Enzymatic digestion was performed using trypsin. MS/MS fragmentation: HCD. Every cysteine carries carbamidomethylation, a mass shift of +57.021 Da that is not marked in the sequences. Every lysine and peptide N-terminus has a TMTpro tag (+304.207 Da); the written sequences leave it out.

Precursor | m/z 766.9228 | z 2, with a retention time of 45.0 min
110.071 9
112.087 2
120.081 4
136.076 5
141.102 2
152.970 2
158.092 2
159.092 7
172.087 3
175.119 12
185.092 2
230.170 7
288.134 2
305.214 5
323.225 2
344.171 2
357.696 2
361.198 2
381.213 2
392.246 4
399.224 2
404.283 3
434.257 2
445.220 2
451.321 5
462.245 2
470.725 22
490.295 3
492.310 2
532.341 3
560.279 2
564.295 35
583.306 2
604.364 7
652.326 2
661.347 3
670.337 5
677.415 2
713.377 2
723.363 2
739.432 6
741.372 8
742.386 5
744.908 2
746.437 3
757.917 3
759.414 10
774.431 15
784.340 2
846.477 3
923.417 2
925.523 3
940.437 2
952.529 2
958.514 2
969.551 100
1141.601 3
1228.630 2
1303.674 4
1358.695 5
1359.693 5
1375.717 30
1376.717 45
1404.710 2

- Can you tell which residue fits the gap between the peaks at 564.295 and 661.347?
  The match is proline (P): gap 97.052, residue mass 97.053.

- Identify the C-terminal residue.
  It is arginine (R).

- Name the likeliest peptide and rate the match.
  SGDPIPSITWR (99%)

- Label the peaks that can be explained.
  immonium R-NH3 (112.087), y1-NH3 (158.092), immonium W (159.092), y1 (175.119), internal-PS (185.092), internal-TW (288.134), intact tag (305.214), y2-NH3 (344.171), y2 (361.198), b1 (392.246), internal-PSIT (399.224), y3-NH3 (445.220), y3 (462.245), b3 (564.295), b4 (661.347), y6-NH3 (742.386), a5 (746.437), precursor-H2O++ (757.917), y6 (759.414), b5 (774.431), y8-NH3 (952.529), b7 (958.514), y8 (969.551), y10 (1141.601)

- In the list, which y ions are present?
  y1, y2, y3, y6, y8 and y10.

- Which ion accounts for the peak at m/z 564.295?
  The annotation at m/z 564.295 is b3, which stands for the first 3 residues (SGD), charge 1+.